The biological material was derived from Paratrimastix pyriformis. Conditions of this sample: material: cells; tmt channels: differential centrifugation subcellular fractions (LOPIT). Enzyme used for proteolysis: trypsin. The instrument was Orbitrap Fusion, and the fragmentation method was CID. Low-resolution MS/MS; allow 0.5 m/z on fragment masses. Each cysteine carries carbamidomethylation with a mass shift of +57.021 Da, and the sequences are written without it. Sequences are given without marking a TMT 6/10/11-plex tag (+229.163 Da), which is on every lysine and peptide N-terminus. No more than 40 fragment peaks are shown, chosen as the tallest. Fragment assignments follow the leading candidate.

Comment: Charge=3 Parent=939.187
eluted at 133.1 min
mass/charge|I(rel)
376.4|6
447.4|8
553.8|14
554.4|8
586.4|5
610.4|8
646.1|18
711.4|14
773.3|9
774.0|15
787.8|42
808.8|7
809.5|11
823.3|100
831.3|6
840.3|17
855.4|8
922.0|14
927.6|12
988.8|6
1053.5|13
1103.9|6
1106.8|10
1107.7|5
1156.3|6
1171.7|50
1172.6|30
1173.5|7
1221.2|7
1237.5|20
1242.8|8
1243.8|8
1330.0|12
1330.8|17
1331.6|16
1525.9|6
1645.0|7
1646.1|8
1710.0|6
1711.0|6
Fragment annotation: 376.4 y1 +K; 447.4 y2 +A; 610.4 y3 +Y; 711.4 y4 +T; 840.3 y5 +E; 927.6 y6 +S; 1171.7 y8 +PF; 586.4 y8++; 1242.8 y9 +A; 1525.9 y11 +PW; 1710.0 y13 +PS; 855.4 y13++; 1237.5 y17++; 1106.8 b5; 553.8 b5++; 646.1 b7++ +PS; 787.8 b9++ +PW; 1645.0 b10 +A; 823.3 b10++; 988.8 b13++ +PFS; 1053.5 b14++ +E; 1103.9 b15++ +T; 1107.7 b5 13C; 1172.6 y8 13C; 1243.8 y9 13C; 1646.1 b10 13C; 1711.0 y13 13C
ID: IYGWKPSPWAPFSETYAK (secure, 99%)
Intensity explained: 76%; Protein's organism: Paratrimastix pyriformis; Observed mass: 2814.539 Da; Residues the ladder does not order: Y2-K5, P6-S7, P8-W9, P11-F12